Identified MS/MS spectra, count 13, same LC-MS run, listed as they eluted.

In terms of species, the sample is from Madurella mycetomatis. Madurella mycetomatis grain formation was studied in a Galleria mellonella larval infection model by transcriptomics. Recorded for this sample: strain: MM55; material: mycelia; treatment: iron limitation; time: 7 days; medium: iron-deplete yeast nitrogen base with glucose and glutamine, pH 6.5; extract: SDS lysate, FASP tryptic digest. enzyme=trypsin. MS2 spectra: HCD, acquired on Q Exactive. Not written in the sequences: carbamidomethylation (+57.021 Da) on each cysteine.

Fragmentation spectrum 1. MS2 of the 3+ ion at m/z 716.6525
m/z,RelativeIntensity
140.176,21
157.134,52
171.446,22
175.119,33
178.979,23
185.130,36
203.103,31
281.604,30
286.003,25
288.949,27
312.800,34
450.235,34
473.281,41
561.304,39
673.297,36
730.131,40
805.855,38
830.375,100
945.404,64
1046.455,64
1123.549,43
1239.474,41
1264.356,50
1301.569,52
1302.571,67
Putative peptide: ALTEGSSNSPASTDDSGAHSTR
Conf.: strong
Other candidates: none found
Theoretical neutral mass: 2146.9363 Da
Interpreted peaks: {"a2": 157.13, "y1": 175.12, "b2": 185.13, "y8": 830.38, "y9": 945.40, "y10": 1046.46, "y13": 1301.57, "y13 iso1": 1302.57}

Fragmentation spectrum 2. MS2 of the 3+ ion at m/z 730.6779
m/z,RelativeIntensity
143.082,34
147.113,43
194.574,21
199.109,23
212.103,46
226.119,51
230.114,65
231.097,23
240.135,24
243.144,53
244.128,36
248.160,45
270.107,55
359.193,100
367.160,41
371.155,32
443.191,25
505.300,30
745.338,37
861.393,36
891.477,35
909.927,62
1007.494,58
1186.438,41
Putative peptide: AATQPPGDTMDVDEEKKETK
Conf.: strong
Other candidates: none found
Theoretical neutral mass: 2189.0158 Da
Interpreted peaks: {"b2": 143.08, "y1": 147.11, "internal TQ-18": 212.10, "b3-18": 226.12, "internal TQ": 230.11, "internal ET": 231.10, "b3": 244.13, "y2": 248.16, "internal PGD": 270.11, "y3-18": 359.19, "internal PPGD": 367.16, "internal PGDT": 371.16, "y4": 505.30, "y15^2+": 861.39, "y7": 891.48, "y16^2+": 909.93}

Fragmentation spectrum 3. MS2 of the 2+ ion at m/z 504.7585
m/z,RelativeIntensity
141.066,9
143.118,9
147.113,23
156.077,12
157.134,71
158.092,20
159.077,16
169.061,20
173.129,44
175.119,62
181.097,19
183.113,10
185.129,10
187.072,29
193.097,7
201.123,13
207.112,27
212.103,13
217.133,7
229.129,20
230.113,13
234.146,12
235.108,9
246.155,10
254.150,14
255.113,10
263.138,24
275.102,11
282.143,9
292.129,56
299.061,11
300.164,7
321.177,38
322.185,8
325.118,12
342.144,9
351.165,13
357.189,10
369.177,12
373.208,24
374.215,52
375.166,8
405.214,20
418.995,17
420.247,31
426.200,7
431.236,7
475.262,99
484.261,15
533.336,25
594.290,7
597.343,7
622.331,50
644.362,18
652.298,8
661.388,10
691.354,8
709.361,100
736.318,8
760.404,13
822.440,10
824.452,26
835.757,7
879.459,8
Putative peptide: EGLSFTGAAR
Conf.: very strong
Other candidates: none found
Theoretical neutral mass: 1007.5036 Da
Interpreted peaks: {"y1-17": 158.09, "a2": 159.08, "b2-18": 169.06, "internal LS-28": 173.13, "y1": 175.12, "internal LS-18": 183.11, "b2": 187.07, "internal LS": 201.12, "internal SF-28": 207.11, "internal TGA-18": 212.10, "y2-17": 229.13, "internal TGA": 230.11, "internal SF": 235.11, "y2": 246.16, "b3-18": 282.14, "y3-17": 300.16, "y4-17": 357.19, "b4-18": 369.18, "y4": 374.22, "internal GLSF": 405.21, "y9-18^2+": 431.24, "y5": 475.26, "y6": 622.33, "y7-18": 691.35, "y7": 709.36, "y8": 822.44, "y9": 879.46}

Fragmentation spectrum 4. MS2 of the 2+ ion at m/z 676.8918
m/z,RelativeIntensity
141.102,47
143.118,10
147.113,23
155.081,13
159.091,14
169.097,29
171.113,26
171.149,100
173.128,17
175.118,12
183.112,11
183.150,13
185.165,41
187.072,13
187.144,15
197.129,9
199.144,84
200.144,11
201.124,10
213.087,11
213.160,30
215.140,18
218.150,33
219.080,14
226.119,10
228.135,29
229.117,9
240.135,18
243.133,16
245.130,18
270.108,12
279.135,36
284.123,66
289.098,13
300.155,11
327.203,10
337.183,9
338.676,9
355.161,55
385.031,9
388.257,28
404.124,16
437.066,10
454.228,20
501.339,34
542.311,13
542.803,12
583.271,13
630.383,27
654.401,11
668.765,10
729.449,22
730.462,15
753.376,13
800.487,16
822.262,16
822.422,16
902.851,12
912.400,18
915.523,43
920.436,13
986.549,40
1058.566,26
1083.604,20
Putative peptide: VVAPADAVELGLAK
Conf.: very strong
Other candidates: none found
Theoretical neutral mass: 1351.7711 Da
Interpreted peaks: {"y1": 147.11, "a2": 171.15, "b2": 199.14, "y2-17": 201.12, "y2": 218.15, "internal APA": 240.14, "internal PAD": 284.12, "internal AVE": 300.16, "internal APAD": 355.16, "y4": 388.26, "internal PADAV": 454.23, "y5": 501.34, "y11^2+": 542.31, "internal PADAVE": 583.27, "y6": 630.38, "y7": 729.45, "y8": 800.49, "y9": 915.52, "y10": 986.55, "y11": 1083.60}

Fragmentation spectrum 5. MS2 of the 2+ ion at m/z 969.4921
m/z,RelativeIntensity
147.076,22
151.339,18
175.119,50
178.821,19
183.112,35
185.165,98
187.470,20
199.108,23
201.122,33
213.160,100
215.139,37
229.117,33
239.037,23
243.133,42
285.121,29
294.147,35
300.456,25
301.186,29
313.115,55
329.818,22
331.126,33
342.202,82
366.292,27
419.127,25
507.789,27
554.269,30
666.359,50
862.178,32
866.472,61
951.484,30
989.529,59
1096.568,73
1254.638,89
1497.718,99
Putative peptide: VIEVGADGTTESIITNYR
Conf.: strong
Other candidates: none found
Theoretical neutral mass: 1936.9742 Da
Interpreted peaks: {"y1": 175.12, "internal SI-18": 183.11, "a2": 185.17, "internal SI": 201.12, "b2": 213.16, "internal IT": 215.14, "internal EV": 229.12, "internal IE": 243.13, "b3": 342.20, "y5": 666.36, "y7": 866.47, "y9": 1096.57, "y11": 1254.64, "y14": 1497.72}

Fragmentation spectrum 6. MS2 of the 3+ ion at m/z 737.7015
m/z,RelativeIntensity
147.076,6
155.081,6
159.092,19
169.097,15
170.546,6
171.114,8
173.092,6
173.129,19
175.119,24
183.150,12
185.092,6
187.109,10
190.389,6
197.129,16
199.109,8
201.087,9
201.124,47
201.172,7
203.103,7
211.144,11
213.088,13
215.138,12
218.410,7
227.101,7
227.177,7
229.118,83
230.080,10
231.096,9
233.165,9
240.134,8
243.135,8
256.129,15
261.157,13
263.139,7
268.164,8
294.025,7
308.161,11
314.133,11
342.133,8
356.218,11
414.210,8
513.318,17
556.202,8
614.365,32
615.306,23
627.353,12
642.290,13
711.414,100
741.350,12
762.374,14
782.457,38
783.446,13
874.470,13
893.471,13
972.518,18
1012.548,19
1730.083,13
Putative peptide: VEVPASWAETETEAPTGPLAR
Conf.: strong
Other candidates: none found
Theoretical neutral mass: 2210.0855 Da
Interpreted peaks: {"internal GP": 155.08, "imm. W": 159.09, "internal PA": 169.10, "internal PT-28": 171.11, "internal AE-28": 173.09, "y1": 175.12, "internal PL-28": 183.15, "internal VP": 197.13, "internal PT": 199.11, "internal AE": 201.09, "a2": 201.12, "internal PL": 211.14, "b2": 229.12, "internal PAS": 256.13, "y7^2+": 356.22, "y5": 513.32, "y6": 614.37, "internal PASWAE": 642.29, "y7": 711.41, "y8": 782.46, "y9-18": 893.47, "y10": 1012.55}

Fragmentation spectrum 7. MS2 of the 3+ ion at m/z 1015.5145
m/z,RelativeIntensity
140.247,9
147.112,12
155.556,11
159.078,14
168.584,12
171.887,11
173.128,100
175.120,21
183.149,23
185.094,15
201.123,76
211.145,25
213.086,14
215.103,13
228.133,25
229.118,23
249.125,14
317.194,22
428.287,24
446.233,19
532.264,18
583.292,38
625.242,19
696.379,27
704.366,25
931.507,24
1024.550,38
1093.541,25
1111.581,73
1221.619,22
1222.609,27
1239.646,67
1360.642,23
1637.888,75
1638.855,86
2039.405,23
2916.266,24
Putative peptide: TVLDINSTEFASEPTTVQSGGTLLHEAAR
Conf.: strong
Other candidates: none found
Theoretical neutral mass: 3043.5098 Da
Interpreted peaks: {"internal AS": 159.08, "a2": 173.13, "y1": 175.12, "b2": 201.12, "internal IN": 228.13, "internal LD": 229.12, "y3": 317.19, "y4": 446.23, "y5": 583.29, "y6": 696.38, "y10": 1024.55, "y11": 1111.58, "y12-18": 1221.62, "y12-17": 1222.61, "y12": 1239.65, "y16": 1637.89}

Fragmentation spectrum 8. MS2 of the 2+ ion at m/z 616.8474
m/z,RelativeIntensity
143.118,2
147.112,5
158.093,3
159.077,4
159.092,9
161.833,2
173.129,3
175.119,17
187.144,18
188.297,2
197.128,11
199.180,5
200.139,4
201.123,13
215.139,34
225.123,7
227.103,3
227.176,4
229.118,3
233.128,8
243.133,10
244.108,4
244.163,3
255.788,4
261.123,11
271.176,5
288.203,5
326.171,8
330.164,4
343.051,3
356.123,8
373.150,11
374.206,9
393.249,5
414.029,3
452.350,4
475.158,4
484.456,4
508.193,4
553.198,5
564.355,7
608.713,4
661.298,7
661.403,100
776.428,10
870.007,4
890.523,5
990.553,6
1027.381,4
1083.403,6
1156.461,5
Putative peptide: ELTIDPYLLR
Conf.: very strong
Other candidates: none found
Theoretical neutral mass: 1231.6812 Da
Interpreted peaks: {"y1-17": 158.09, "y1": 175.12, "internal LL-28": 199.18, "internal ID-28": 201.12, "a2": 215.14, "b2-18": 225.12, "internal LL": 227.18, "internal ID": 229.12, "internal PY-28": 233.13, "b2": 243.13, "internal PY": 261.12, "y2-17": 271.18, "y2": 288.20, "b3-18": 326.17, "internal TID": 330.16, "internal PYL": 374.21, "y4": 564.36, "y5": 661.40, "y6": 776.43, "y8": 990.55}

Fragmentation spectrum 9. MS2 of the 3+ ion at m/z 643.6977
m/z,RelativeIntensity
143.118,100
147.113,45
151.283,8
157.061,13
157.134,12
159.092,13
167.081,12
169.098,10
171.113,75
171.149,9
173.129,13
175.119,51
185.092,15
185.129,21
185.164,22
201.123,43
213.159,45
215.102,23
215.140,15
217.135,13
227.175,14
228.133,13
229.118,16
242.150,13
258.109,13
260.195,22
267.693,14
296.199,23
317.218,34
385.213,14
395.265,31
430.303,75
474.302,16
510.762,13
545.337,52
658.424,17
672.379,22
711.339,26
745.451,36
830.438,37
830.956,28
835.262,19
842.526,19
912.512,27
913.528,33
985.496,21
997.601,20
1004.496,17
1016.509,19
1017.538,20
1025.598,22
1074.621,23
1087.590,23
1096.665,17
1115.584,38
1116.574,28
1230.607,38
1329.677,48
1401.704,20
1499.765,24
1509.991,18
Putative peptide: AVVDLSNRPFSVVDLGLK
Conf.: strong
Other candidates: none found
Theoretical neutral mass: 1928.0731 Da
Interpreted peaks: {"a2": 143.12, "y1": 147.11, "b2": 171.11, "y2": 260.20, "y3": 317.22, "b4": 385.21, "y4": 430.30, "y5": 545.34, "y10": 1074.62, "b14": 1499.77}

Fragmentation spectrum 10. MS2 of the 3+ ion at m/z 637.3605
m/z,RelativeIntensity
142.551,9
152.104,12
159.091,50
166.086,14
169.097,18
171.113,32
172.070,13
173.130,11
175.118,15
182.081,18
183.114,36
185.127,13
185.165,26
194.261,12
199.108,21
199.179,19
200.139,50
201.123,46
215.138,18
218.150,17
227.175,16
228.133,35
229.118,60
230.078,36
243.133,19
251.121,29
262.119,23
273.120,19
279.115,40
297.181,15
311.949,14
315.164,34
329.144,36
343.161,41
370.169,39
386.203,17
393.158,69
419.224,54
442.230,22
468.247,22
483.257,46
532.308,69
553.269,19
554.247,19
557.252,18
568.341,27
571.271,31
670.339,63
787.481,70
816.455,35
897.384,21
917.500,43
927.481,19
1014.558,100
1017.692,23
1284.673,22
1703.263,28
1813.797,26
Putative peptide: VEVDNILIPTGNILSNAK
Conf.: very strong
Other candidates: none found
Theoretical neutral mass: 1909.0520 Da
Interpreted peaks: {"y2-18": 200.14, "a2": 201.12, "y2": 218.15, "b2": 229.12, "internal TGN": 273.12, "y3-17": 315.16, "internal VDN": 329.14, "internal DNI": 343.16, "internal PTGN": 370.17, "internal TGNI": 386.20, "y4": 419.22, "internal VDNI": 442.23, "internal PTGNI": 483.26, "y5": 532.31, "b5": 557.25, "b6": 670.34, "y8": 816.46, "y9": 917.50, "y10": 1014.56}

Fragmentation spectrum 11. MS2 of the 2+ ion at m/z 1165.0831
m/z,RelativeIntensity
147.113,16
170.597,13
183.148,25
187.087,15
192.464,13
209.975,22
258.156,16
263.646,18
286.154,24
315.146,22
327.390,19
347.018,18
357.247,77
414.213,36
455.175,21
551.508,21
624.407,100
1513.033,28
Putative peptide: VWQLMEQETGTSWEPGLPLK
Conf.: strong
Other candidates: none found
Theoretical neutral mass: 2328.1460 Da
Interpreted peaks: {"y1": 147.11, "a2": 258.16, "b2": 286.15, "internal WQ": 315.15, "y3": 357.25, "b3": 414.21, "y6": 624.41}

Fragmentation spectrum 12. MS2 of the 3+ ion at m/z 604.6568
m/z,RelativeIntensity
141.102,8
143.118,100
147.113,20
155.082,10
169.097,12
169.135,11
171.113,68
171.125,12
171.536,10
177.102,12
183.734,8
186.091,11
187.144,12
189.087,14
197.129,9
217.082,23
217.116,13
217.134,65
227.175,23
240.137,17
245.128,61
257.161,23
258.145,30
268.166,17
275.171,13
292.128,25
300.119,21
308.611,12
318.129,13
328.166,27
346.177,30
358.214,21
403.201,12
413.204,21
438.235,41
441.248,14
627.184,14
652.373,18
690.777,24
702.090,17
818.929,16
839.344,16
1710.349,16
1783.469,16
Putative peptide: GLAPFTPFLTDTIYQK
Conf.: strong
Other candidates: none found
Theoretical neutral mass: 1810.9505 Da
Interpreted peaks: {"a2": 143.12, "y1": 147.11, "b2": 171.11, "y2-18": 257.16, "y2-17": 258.15, "y2": 275.17, "internal TDT-18": 300.12, "internal TDT": 318.13, "internal PFT-18": 328.17, "internal PFT": 346.18, "internal PFL": 358.21, "y3": 438.24}

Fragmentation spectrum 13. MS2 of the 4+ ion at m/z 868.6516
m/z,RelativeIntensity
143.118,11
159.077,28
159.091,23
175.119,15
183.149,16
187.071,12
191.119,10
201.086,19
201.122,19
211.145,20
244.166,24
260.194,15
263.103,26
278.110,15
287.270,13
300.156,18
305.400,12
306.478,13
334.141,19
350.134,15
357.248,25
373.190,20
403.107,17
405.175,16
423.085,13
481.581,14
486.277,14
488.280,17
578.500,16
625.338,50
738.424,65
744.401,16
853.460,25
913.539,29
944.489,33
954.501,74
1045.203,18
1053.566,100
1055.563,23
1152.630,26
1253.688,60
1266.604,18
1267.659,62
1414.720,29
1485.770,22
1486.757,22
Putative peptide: DAYNEAVHTGQVDDDGVEAAFDVVTDIHEAIR
Conf.: strong
Other candidates: none found
Theoretical neutral mass: 3470.5862 Da
Interpreted peaks: {"a2": 159.08, "y1": 175.12, "b2": 187.07, "internal EA": 201.09, "internal VT": 201.12, "internal FD": 263.10, "internal EAV": 300.16, "internal AFD": 334.14, "b3": 350.13, "internal DDDG": 403.11, "internal AAFD": 405.18, "y4": 488.28, "y5": 625.34, "y6": 738.42, "y7": 853.46, "y8": 954.50, "y9": 1053.57, "y10": 1152.63, "y11": 1267.66, "y12": 1414.72, "y13": 1485.77}